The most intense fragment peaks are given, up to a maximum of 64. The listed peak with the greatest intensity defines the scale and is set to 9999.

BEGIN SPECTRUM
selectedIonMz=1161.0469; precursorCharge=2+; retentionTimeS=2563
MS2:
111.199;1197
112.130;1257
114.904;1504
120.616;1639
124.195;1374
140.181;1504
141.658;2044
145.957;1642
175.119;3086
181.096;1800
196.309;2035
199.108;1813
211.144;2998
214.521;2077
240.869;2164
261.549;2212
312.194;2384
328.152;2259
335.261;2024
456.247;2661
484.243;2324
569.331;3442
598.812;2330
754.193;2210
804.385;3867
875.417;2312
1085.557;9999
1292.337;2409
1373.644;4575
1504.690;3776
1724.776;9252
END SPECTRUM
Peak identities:
y1	175.119
internal PT-H2O	181.096
internal PT	199.108
b2	211.144
b3	312.194
internal PTE	328.152
internal PTEGV	484.243
y7	804.385
y8	875.417
y10	1085.557
y12	1373.644
y13	1504.690
y15	1724.776
Proposed sequence: LPTEGVGYMC(cam)QPLAANSEIDR - 0.90
Chemical formula: C98H157N27O34S2 | Calculated monoisotopic mass: 2320.0828 Da | Share of listed intensity explained: 59% | Order taken from the database: L1-P2, E4-V6, G7-Y8, C10-Q11, P12-L13, A15-D20

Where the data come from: The biological source of the sample is Prevotella intermedia ATCC 25611 = DSM 20706. Sample details: strain: ATCC 25611; medium: brain-heart infusion and tryptic soy broth with hemin, vitamin K and cysteine; time: 24 h growth. Digestion was done with trypsin. Recorded on Orbitrap Fusion Lumos.